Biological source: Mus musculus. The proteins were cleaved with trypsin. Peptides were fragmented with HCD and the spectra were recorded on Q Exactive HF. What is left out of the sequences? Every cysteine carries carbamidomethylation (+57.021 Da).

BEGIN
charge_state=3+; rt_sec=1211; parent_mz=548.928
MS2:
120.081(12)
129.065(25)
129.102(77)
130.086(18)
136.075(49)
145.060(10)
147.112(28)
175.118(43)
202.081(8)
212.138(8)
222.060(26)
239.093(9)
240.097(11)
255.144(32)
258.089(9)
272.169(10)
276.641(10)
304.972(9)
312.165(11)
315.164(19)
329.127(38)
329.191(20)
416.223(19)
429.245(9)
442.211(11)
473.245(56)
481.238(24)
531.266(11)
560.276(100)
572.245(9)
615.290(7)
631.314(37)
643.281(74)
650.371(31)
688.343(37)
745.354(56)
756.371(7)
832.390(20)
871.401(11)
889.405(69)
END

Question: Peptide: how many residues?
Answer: The peptide is 18 residues long.

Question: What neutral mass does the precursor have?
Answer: 1643.762 Da = 3 × (m/z − 1.00728).

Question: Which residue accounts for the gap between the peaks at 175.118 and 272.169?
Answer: A difference of 97.051 is observed; it matches proline (P), residue mass 97.053.

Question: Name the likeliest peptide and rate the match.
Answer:
1. KDAPCALGSGGASGSGPR: 99%

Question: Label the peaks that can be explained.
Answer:
internal GA	129.07
internal GS	145.06
y1	175.12
internal GSG	202.08
y2-NH3	255.14
internal PC	258.09
y2	272.17
y3-NH3	312.17
b3	315.16
internal APC	329.13
y3	329.19
y4	416.22
internal PCAL	442.21
y5	473.25
y6	560.28
b5	572.25
a6	615.29
y7	631.31
b6	643.28
y8	688.34
y9	745.35
b7	756.37
y10	832.39
y11-H2O	871.40
y11	889.41

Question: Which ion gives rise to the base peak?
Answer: For m/z 560.276, the assignment is y6: the last 6 residues (SGSGPR), charge 1+.

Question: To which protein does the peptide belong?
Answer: Protein cramped-like (Cramp1, Q6PG95), residues 93 to 110 (not unique: other genes encoding it, 1).

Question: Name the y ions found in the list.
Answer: y1, y2, y3, y4, y5, y6, y7, y8, y9, y10 and y11.